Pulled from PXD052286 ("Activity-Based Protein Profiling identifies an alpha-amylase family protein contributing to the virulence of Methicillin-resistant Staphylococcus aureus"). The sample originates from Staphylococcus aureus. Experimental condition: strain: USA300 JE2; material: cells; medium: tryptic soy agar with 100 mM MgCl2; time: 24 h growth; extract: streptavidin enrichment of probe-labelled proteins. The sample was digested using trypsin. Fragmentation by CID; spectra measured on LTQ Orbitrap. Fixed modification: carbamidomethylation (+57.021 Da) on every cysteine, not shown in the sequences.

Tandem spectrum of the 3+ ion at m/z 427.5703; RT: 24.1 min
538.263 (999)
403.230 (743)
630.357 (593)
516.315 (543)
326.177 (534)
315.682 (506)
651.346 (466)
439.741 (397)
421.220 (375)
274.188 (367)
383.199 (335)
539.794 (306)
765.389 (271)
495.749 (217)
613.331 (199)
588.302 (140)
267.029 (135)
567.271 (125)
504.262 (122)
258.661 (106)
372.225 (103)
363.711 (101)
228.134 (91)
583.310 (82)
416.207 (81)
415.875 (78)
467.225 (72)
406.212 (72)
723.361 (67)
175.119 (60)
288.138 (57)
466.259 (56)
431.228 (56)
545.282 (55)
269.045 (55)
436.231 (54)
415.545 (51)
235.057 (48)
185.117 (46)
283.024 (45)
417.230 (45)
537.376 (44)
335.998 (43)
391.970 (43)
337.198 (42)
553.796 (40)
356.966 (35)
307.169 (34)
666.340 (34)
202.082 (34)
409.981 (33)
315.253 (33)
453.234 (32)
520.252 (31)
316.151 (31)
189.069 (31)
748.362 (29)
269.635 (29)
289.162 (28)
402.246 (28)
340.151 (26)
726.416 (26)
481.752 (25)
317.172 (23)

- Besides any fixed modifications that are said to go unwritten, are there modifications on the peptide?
  No modification to report.

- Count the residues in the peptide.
  11 residues.

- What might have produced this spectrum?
  1. HISEALNLEVR - 99%

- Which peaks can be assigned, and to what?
  175.119 -> y1, 228.134 -> internal LN, 258.661 -> y4(2+), 269.635 -> b5(2+), 274.188 -> y2, 307.169 -> y5-NH3(2+), 315.682 -> y5(2+), 317.172 -> b6-H2O(2+), 326.177 -> b6(2+), 363.711 -> y6-NH3(2+), 372.225 -> y6(2+), 383.199 -> b7(2+), 403.230 -> y3, 431.228 -> b8-NH3(2+), 439.741 -> b8(2+), 467.225 -> b4, 495.749 -> b9-NH3(2+), 504.262 -> b9(2+), 516.315 -> y4, 520.252 -> b5-H2O, 538.263 -> b5, 545.282 -> b10-NH3(2+), 553.796 -> b10(2+), 613.331 -> y5-NH3, 630.357 -> y5, 651.346 -> b6, 726.416 -> y6-NH3, 748.362 -> b7-NH3, 765.389 -> b7

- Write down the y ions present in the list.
  y1, y2, y3, y4, y5 and y6.

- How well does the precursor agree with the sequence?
  theoretical_mz=427.5701; error=+0.5 ppm.